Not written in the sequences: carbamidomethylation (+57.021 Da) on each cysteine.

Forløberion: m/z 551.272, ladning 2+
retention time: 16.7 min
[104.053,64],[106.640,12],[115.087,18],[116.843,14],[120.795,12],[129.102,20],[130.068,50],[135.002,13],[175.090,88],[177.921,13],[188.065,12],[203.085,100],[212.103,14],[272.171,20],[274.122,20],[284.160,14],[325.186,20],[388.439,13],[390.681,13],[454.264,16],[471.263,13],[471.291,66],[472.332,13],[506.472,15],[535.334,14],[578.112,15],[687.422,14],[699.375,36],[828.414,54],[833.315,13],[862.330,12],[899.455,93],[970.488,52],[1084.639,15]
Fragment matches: 203.085 [b2]; 899.455 [y8]; 175.090 [a2]; 471.291 [y4]; 104.053 [imm. M]; 828.414 [y7]; 970.488 [y9]; 699.375 [y6]; 325.186 [int PNI]; 129.102 [y1-H2O]; 274.122 [b3]; 454.264 [y4-NH3]; 212.103 [int NP]
Proposed peptides: {"MAAENNPNIK": "99%"}
Theoretical neutral mass: 1100.5284 Da | Share of listed intensity explained: 66% | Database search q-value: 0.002 | Neutral mass: 1100.529 Da

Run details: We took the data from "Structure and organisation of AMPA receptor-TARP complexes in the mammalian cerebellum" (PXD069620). organism=Sus scrofa domesticus. Sample conditions: material: cerebellar synaptosome AMPA receptor complexes; treatment: GluA4 nanobody (Nb74) pull-down. Digestion protease: trypsin. Note that the data were acquired on Q Exactive Plus with HCD fragmentation.